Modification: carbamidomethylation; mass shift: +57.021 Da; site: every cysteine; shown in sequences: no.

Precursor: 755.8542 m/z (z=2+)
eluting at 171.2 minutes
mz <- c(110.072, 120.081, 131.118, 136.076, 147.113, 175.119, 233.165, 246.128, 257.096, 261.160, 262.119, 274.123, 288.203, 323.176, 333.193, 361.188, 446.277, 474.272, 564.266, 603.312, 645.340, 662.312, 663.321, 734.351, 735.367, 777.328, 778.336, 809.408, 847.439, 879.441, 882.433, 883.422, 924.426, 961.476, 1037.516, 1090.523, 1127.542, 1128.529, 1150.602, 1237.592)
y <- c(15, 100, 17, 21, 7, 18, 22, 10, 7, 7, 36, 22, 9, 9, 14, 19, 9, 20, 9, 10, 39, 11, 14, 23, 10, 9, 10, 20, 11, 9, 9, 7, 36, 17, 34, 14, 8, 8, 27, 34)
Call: LCFENLMEGIER
Est. probability: 0.99
Mods: only the fixed ones; Monoisotopic mass: 1509.6956 Da; Matched intensity: 38%; Backbone bonds with an ion: 8 of 11; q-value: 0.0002; Cleavage: one end was not made by the enzyme
Matched peaks: imm. F = 120.081, y(1) = 175.119, a(2) = 246.128, b(2) = 274.123, y(4) = 474.272, y(5) = 603.312, y(6) = 734.351, y(7) = 847.439, y(8) = 961.476, y(9) = 1090.523, y(10) = 1237.592

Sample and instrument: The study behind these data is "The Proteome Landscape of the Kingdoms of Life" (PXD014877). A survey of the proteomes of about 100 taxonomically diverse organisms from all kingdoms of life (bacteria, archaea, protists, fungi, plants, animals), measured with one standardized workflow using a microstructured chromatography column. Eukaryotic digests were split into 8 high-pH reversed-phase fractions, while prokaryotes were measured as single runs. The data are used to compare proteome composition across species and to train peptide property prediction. Digested with trypsin. Instrument and fragmentation method: Q Exactive, HCD.